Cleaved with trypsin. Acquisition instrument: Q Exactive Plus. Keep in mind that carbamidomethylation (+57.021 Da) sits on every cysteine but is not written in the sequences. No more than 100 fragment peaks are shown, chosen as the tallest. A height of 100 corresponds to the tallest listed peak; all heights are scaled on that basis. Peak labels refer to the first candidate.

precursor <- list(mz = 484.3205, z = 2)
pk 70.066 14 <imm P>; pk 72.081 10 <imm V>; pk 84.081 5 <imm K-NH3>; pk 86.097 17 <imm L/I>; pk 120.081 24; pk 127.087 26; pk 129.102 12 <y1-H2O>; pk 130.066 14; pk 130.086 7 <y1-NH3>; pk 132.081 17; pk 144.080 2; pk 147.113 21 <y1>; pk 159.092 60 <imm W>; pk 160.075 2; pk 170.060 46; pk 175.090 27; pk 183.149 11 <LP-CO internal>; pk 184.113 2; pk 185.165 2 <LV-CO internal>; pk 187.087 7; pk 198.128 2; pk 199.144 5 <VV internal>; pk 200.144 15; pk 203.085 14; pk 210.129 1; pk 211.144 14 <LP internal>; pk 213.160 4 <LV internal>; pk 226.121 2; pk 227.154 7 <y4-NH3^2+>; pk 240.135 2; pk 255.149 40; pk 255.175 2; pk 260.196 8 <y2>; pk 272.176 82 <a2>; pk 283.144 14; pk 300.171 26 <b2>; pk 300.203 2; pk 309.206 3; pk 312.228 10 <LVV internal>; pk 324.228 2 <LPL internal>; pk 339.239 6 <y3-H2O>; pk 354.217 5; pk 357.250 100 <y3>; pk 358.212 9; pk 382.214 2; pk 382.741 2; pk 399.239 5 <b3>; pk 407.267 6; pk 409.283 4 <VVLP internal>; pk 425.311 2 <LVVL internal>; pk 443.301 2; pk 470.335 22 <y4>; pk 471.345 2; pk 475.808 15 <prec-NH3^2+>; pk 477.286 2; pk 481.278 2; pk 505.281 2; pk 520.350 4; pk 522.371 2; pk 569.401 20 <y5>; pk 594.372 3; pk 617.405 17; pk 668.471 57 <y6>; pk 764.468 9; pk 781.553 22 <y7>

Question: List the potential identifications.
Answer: WLVVLPLK
Certainty: very high

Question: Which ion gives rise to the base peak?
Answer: m/z 357.250 is due to y3, that is, the last 3 residues (PLK), charge 1+.

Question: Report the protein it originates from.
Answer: Prolyl endopeptidase (NEZAVI_LOCUS13936, A0A9P0HPH2), residues 288 to 295.

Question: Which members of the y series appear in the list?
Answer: y1, y2, y3, y4, y5, y6 and y7.